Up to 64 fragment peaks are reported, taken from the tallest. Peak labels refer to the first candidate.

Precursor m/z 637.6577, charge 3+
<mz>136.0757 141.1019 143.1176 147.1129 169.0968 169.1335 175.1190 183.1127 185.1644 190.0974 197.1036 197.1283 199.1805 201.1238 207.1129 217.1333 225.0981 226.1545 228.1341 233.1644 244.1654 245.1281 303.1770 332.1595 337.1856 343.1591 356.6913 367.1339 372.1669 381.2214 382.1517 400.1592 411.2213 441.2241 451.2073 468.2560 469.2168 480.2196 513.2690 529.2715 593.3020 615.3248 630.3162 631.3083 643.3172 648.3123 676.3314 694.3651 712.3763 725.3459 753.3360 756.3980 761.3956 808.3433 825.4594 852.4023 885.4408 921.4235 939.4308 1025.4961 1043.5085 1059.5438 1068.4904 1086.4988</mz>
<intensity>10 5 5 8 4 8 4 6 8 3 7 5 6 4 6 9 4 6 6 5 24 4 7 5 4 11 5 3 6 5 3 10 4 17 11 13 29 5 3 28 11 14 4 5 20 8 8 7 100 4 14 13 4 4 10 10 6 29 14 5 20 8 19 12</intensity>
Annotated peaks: 147.1129 y1, 244.1654 y2, 381.2214 y3, 468.2560 y4, 615.3248 y5, 712.3763 y6, 356.6913 y6 2+, 825.4594 y7, 593.3020 b5, 753.3360 b6, 852.4023 b7, 939.4308 b8, 1086.4988 b9, 226.1545 y2-H2O, 694.3651 y6-H2O, 921.4235 b8-H2O, 1068.4904 b9-H2O, 199.1805 a2, 197.1036 int(SH-CO), 217.1333 int(PF-CO), 225.0981 int(SH), 228.1341 int(LN), 245.1281 int(PF), 332.1595 int(PFS), 367.1339 int(NHD), 372.1669 int(FSH), 469.2168 int(PFSH), 480.2196 int(LNHD)
Sequences that fit:
1. ILNHDC(cam)VSFLPFSHPK | 0.99
PTMs: carbamidomethylation on C6
Calculated mass: 1909.9509 Da
Share of listed intensity explained: 58%
Bond coverage: 11 of 15
Measured neutral mass: 1909.951 Da
Residues whose order the peaks leave open: I1-D5

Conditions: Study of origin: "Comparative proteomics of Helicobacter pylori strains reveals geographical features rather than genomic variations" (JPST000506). Sample conditions: organism: Helicobacter pylori. Proteolysis: trypsin.